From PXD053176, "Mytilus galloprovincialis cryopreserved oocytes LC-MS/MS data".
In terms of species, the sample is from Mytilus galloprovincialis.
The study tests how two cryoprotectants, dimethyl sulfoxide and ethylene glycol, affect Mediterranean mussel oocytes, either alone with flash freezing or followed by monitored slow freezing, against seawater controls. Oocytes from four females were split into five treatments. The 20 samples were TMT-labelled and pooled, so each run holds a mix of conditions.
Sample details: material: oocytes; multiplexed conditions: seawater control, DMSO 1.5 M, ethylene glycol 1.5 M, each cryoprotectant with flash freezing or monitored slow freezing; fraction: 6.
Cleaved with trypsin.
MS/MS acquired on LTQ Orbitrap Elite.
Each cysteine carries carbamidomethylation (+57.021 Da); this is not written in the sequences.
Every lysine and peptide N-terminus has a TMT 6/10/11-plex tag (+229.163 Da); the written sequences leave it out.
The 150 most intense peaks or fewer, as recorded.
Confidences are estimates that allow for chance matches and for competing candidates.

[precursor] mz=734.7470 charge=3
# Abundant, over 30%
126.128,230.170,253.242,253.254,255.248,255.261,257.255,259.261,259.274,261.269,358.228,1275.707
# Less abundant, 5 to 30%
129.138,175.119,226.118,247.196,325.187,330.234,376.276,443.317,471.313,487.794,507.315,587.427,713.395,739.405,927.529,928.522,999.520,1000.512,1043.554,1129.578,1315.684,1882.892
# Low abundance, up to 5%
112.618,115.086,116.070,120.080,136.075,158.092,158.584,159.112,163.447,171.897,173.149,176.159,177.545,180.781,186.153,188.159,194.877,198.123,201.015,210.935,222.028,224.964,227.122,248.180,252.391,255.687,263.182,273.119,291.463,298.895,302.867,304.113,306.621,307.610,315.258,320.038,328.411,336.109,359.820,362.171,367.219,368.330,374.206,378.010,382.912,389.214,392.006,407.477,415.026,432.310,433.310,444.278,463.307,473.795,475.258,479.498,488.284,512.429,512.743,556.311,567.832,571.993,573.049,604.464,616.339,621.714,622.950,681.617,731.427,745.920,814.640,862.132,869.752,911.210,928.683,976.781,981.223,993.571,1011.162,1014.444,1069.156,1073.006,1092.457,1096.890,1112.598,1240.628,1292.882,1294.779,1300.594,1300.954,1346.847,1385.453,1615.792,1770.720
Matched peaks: 126.128 [reporter ion] | 129.138 [reporter ion] | 158.092 [y1-NH3] | 175.119 [y1] | 230.170 [intact tag] | 273.119 [y2-NH3] | 389.214 [y3] | 444.278 [b3(2+)] | 487.794 [b4(2+)] | 488.284 [y4] | 587.427 [b1] | 616.339 [y5] | 713.395 [y6] | 927.529 [y8] | 1129.578 [y10] | 1275.707 [b7] | 1315.684 [y12] | 1615.792 [y14]
Candidate: KWNSVSDTLPQVVDR
Estimated probability: 90%
Formula: C92[13C]8H162N24[15N]2O29
Mass error: -0.8 ppm
Intensity explained: 24%
Cleavages seen: 10 of 14
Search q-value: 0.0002
From protein: Dynactin 2 (MGAL_10B003874, A0A8B6GFK9)
Measured neutral mass: 2201.219 Da
Residues whose order the peaks leave open: W2-N3, S6-D7, T8-L9, V13-D14